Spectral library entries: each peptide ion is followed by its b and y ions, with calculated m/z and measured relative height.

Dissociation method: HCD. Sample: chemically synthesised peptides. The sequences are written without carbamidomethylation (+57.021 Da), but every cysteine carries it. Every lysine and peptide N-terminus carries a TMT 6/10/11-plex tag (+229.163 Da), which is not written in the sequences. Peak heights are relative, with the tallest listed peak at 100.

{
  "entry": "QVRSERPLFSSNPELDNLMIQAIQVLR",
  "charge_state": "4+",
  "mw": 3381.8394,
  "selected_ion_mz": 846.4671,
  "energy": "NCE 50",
  "x": [120.081,175.119,288.203,307.203,358.229,387.271,415.240,457.297,477.275,493.291,506.286,515.330,544.300,576.651,598.359,613.398,619.665,628.414,649.884,671.893,695.702,699.451,707.398,715.409,758.925,771.411,815.947,827.510,829.473,864.473,928.994,940.594,985.536,1043.050,1071.634,1100.071,1156.613,1184.718,1298.761],
  "RelativeIntensity": [45,83,19,4,38,18,8,13,3,9,5,29,38,12,4,8,10,31,7,4,7,46,12,7,18,4,100,59,21,5,34,50,8,39,29,13,4,6,7],
  "label": ["F immonium","y1","y2","b3²⁺","b1","y3","b5²⁺","b2","b10³⁺","b6²⁺","b11³⁺","y4","b12³⁺","b13³⁺","b8²⁺","b3","b14³⁺","y5","y11²⁺","b9²⁺","b16³⁺","y6","y12²⁺","b10²⁺","b11²⁺","b18³⁺","b12²⁺","y7","b5","b13²⁺","b14²⁺","y8","b15²⁺","b16²⁺","y9","b17²⁺","b18²⁺","y10","y11"]
}

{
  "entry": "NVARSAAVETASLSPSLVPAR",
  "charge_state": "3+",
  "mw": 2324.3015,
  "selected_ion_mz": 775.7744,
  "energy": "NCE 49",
  "x": [175.119,246.156,335.714,343.209,344.213,379.230,414.748,442.277,443.282,450.267,499.801,514.319,555.361,564.322,614.846,642.393,650.365,693.881,739.446,757.452,826.478,899.526,998.594,1097.631,1127.637],
  "RelativeIntensity": [100,8,11,47,66,8,8,16,55,23,15,34,5,30,11,18,10,6,23,6,8,14,6,8,11],
  "label": ["y1","y2","b4²⁺","y3","b1","b5²⁺","b6²⁺","y4","b2","b7²⁺","b8²⁺","b3","y5","b9²⁺","b10²⁺","y6","b11²⁺","b12²⁺","y7","b5","y8","b7","b8","y11","b9"]
}

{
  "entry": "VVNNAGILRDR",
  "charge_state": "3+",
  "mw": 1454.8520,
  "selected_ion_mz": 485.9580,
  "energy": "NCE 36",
  "x": [175.119,223.627,280.169,290.146,329.239,336.711,365.222,400.741,428.307,446.247,457.762,514.783,542.350,559.331,564.318,583.864,641.377,656.393,672.415,727.430,729.437,784.451,800.474,1127.628],
  "RelativeIntensity": [100,2,5,11,40,4,8,8,31,2,5,10,42,4,29,6,48,46,2,5,6,21,2,2],
  "label": ["y1","y3²⁺","y4²⁺","y2","b1","y5²⁺","y6²⁺","y7²⁺","b2","y3","y8²⁺","y9²⁺","b3","y4","y10²⁺","b9²⁺","b10²⁺","b4","y5","b5","y6","b6","y7","y10"]
}

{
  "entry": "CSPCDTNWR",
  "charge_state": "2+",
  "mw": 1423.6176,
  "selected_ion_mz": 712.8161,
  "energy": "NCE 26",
  "x": [175.119,361.198,390.201,475.241,477.233,576.289,691.316,734.316,849.343,948.399,950.391,1035.431,1064.434,1250.513],
  "RelativeIntensity": [14,4,22,2,20,98,12,4,100,22,7,19,15,10],
  "label": ["y1","y2","b1","y3","b2","y4","y5","b4","b5","y7","b6","y8","b7","b8"]
}

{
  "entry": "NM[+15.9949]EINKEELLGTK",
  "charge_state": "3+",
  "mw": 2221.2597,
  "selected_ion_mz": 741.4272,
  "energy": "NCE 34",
  "x": [344.213,376.276,477.323,491.249,534.345,602.842,620.291,647.429,667.363,688.432,731.884,733.375,745.453,760.513,788.426,801.995,844.968,866.516,889.556,924.003,1018.598],
  "RelativeIntensity": [36,45,21,5,100,9,10,56,23,16,41,9,25,38,25,23,22,14,13,5,10],
  "label": ["b1","y1","y2","b2","y3","b6²⁺","b3","y4","b7²⁺","y8²⁺","b8²⁺","b4","y9²⁺","y5","b9²⁺","y10²⁺","b10²⁺","y11²⁺","y6","b12²⁺","y7"]
}

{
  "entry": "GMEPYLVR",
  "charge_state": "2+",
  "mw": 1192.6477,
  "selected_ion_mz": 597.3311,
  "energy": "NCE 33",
  "x": [175.119,274.187,287.192,387.271,418.232,547.275,644.328,647.388,776.430,807.391,907.471,920.475,1019.543],
  "RelativeIntensity": [100,6,7,4,14,84,12,65,4,50,5,49,19],
  "label": ["y1","y2","b1","y3","b2","b3","b4","y5","y6","b5","y7","b6","b7"]
}

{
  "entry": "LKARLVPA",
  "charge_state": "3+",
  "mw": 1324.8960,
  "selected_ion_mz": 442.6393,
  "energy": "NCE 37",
  "x": [187.108,286.176,343.254,350.760,386.278,464.329,492.332,520.871,555.361,570.405,626.398,983.656],
  "RelativeIntensity": [100,2,4,15,14,14,10,9,1,6,3,1],
  "label": ["y2","y3","b1","b2²⁺","b3²⁺","b4²⁺","y7²⁺","b5²⁺","y5","b6²⁺","y6","y7"]
}